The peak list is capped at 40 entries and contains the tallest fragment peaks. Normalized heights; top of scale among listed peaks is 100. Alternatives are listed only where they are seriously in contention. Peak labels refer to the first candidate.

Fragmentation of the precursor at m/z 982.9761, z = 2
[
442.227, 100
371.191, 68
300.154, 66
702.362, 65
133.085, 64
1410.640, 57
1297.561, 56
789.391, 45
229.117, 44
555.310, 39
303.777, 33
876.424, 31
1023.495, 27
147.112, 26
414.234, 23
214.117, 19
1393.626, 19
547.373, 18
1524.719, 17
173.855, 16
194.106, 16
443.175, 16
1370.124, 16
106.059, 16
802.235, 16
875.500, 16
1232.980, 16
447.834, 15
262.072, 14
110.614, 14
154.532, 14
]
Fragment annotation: 442.23 is b5; 371.19 is b4; 300.15 is b3; 702.36 is y6; 1410.64 is y12; 1297.56 is y11; 789.39 is y7; 229.12 is b2; 555.31 is b6; 876.42 is y8; 1023.50 is y9; 147.11 is y1; 414.23 is a5; 214.12 is int AAA; 1393.63 is y12-17; 443.18 is int PSEE
Best hit: DLAAAILNC[Carbamidomethyl]FSSPSEEIK
Confidence: 90%
Alternatives: none close
Molecular formula: C85H137N21O30S; Error: -9.4 ppm; Share of listed intensity explained: 70%; Bond coverage: 11 of 17; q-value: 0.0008; Precursor neutral mass: 1963.938 Da; Residues whose order the peaks leave open: D1-L2, N8-C9, P13-I17

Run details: The sample was prepared from Actinia fragacea. Protein cleavage by trypsin. Fragmentation was carried out by HCD, with Q Exactive HF as the instrument.